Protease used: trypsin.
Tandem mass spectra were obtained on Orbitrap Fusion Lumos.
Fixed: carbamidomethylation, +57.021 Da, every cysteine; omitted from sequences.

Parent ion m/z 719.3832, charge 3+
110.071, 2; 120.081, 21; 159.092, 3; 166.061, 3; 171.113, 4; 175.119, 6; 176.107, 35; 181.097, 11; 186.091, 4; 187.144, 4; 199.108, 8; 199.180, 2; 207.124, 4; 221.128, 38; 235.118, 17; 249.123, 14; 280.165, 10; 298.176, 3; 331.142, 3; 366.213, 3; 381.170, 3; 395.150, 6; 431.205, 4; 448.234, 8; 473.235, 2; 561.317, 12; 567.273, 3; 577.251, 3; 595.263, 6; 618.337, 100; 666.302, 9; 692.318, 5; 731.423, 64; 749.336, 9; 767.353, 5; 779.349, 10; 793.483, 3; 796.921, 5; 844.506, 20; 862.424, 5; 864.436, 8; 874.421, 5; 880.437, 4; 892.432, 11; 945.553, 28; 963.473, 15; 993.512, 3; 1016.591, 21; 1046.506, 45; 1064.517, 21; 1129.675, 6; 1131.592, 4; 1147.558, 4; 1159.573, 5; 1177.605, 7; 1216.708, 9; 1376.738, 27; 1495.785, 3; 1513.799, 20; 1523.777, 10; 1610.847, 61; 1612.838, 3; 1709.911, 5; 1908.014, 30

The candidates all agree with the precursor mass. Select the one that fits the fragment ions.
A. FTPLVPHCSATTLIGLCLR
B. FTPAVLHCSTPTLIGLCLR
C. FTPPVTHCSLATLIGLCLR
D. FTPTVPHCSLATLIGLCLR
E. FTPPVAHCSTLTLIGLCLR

The peptide is FTPTVPHCSLATLIGLCLR (D).

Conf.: confident
Identified fragments:
mz,ion
618.34,y5
731.42,y6
1610.85,y14
221.13,a2
1908.01,y17
945.55,y8
1376.74,y12
1016.59,y9
120.08,immonium F
844.51,y7
1513.80,y13
235.12,int. PH
249.12,b2
561.32,y4
181.10,int. TP-18
280.17,int. PTV-18
1216.71,y11
666.30,int. PHCSLA
448.23,y3
199.11,int. TP
595.26,int. PHCSL
175.12,y1
395.15,int. PHC
1129.68,y10
692.32,int. PTVPHC
796.92,y14-18^2
1709.91,y15
431.21,y3-17
207.12,int. PH-28
171.11,int. IG
331.14,int. GLC
298.18,int. PTV
1495.79,y13-18
366.21,y6^2
110.07,immonium H